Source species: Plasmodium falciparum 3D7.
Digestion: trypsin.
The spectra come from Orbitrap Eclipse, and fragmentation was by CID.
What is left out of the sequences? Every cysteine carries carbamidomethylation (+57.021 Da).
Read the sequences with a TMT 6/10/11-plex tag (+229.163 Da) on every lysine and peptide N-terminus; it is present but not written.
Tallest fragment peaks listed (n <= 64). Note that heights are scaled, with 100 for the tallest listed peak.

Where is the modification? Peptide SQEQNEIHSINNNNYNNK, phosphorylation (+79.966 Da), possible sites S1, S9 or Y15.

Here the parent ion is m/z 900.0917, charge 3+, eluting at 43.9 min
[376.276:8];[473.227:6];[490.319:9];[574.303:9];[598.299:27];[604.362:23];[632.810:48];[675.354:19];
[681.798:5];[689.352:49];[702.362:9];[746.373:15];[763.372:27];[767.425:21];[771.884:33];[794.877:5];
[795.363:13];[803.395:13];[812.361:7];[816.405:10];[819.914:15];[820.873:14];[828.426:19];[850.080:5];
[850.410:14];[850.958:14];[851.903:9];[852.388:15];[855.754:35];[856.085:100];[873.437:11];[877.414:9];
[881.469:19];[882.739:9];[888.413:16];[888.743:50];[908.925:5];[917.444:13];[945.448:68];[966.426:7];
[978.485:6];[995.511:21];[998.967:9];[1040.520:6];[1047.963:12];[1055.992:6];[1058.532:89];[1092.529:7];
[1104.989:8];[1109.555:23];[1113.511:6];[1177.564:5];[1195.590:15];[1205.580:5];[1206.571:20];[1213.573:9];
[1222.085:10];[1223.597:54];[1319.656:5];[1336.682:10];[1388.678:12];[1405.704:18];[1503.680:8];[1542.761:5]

The site that agrees with y4 at 767.425, y7 at 1109.555 and y8 at 1223.597 is S9 and not Y15. ion(s): b8²⁺ at 598.299, b6 at 945.448 and b7 at 1058.532 | fits: S9 | does not fit: S1. Site = S9; peptide = SQEQNEIHS(ph)INNNNYNNK.

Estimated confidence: confident, 99%
Fragment ions:
| m/z | ion |
|---|---|
| 376.276 | y1 |
| 490.319 | y2 |
| 574.303 | b3 |
| 598.299 | b8²⁺ |
| 604.362 | y3 |
| 632.810 | b9-H3PO4²⁺ |
| 681.798 | b9²⁺ |
| 689.352 | b10-H3PO4²⁺ |
| 702.362 | b4 |
| 746.373 | b11-H3PO4²⁺ |
| 767.425 | y4 |
| 771.884 | y11-H3PO4²⁺ |
| 795.363 | b11²⁺ |
| 803.395 | b12-H3PO4²⁺ |
| 812.361 | y11-NH3²⁺ |
| 816.405 | b5 |
| 820.873 | y11²⁺ |
| 828.426 | y12-H3PO4²⁺ |
| 852.388 | b12²⁺ |
| 877.414 | y12²⁺ |
| 881.469 | y5 |
| 917.444 | b14-H3PO4²⁺ |
| 945.448 | b6 |
| 966.426 | b14²⁺ |
| 978.485 | y6-NH3 |
| 995.511 | y6 |
| 998.967 | y14²⁺ |
| 1040.520 | b7-H2O |
| 1047.963 | b15²⁺ |
| 1055.992 | b16-H3PO4²⁺ |
| 1058.532 | b7 |
| 1092.529 | y7-NH3 |
| 1104.989 | b16²⁺ |
| 1109.555 | y7 |
| 1195.590 | b8 |
| 1206.571 | y8-NH3 |
| 1223.597 | y8 |
| 1319.656 | y9-NH3 |
| 1336.682 | y9 |
| 1405.704 | y10-H3PO4 |
| 1503.680 | y10 |
| 1542.761 | y11-H3PO4 |